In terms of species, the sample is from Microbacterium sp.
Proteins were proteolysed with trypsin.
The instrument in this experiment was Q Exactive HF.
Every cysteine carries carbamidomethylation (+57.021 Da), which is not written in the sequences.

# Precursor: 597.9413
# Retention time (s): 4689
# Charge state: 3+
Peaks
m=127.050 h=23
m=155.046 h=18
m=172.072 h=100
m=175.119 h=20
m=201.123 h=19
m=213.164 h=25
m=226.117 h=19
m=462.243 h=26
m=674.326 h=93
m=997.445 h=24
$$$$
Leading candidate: GNVETFFGEHPDTWR
Confidence: very likely, 90%
Modifications: none; Elemental formula: C81H110N22O25; Precursor error: +0.5 ppm; Cleavages seen: 5 of 14; Residues whose order the peaks leave open: G1-N2, V3-F7, G8-H10, P11-D12, T13-W14
Annotation: 175.119 is y1+, 462.243 is y3+, 674.326 is y5+, 997.445 is y8+, 172.072 is b2+, 155.046 is b2-NH3+